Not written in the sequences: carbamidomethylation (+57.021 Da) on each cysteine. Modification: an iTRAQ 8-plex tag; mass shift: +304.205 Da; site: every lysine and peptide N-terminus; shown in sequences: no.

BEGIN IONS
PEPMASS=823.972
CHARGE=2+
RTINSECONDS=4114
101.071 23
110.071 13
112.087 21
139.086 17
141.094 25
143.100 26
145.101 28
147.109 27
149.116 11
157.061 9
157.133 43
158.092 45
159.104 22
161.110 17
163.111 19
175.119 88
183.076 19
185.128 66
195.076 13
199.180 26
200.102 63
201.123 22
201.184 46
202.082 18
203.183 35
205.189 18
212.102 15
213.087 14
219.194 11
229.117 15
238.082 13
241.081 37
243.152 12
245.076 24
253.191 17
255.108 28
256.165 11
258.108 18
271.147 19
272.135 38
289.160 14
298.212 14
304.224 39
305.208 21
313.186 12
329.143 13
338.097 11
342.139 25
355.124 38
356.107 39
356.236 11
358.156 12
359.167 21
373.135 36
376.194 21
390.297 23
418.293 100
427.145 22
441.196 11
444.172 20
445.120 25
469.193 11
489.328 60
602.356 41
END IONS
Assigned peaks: {"y1 +R": 175.119, "y2 +N": 289.160, "y3 +S": 376.194, "y5 +LI": 602.356, "b1 +L": 418.293, "b2 +A": 489.328, "y1-NH3": 158.092, "y2-H2O": 271.147, "y2-NH3": 272.135, "y3-NH3": 359.167, "a1": 390.297, "int. ALA": 256.165, "int. LAQ": 313.186, "int. AQE": 329.143, "int. QED-H2O": 355.124, "int. EDL": 358.156, "int. QED": 373.135, "int. AQED": 444.172, "imm. Q": 101.071, "imm. R-NH3": 112.087, "cleaved tag": 305.208}
Likeliest peptide: LALAQEDLISNR [high, 99%]
Elemental formula: C64[13C]7H123N20[15N]O23
Monoisotopic mass: 1645.9306 Da
Matched intensity: 40%
Source protein: Early endosome antigen 1 (Eea1, A0A8I6AIN6)
Precursor neutral mass: 1645.929 Da
Residues whose order the peaks leave open: L3-D7

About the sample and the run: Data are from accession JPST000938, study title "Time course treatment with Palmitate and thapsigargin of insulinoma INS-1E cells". Origin (species): Rattus rattus. Sample details: material: INS-1E insulinoma cells; strain: INS-1E. The proteins had been digested by trypsin. Data were collected with HCD fragmentation on LTQ Orbitrap Velos.